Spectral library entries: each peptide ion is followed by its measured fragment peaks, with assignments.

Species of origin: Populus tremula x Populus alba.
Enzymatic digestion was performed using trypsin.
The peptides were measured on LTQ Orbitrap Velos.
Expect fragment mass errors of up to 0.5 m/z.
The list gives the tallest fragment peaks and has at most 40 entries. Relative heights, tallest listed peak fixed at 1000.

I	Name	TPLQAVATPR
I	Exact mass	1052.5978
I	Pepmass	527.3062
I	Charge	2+
187.11;99
256.14;95
272.23;225 [y2]
294.14;209 [b3-H2O]
310.14;121
312.15;216 [b3]
313.17;135
329.23;136
339.10;217
353.16;126
365.27;199
373.15;219 [y3]
428.13;280
442.88;400
444.27;449 [y4]
454.96;362
476.92;558 [y9++]
482.96;445
490.85;841
491.98;467
499.34;455
543.31;522 [y5]
544.40;159 [y5 M+1]
557.44;103
582.39;107
612.52;94
614.39;1000 [y6]
615.42;301 [y6 M+1]
645.63;96
657.65;124
664.42;156 [b7-NH3]
672.47;112
673.52;121
681.47;110 [b7]
739.95;122
742.51;515 [y7]
743.43;184 [y7 M+1]
756.46;115
838.66;109
855.62;165 [y8]
END
P(correct): 99%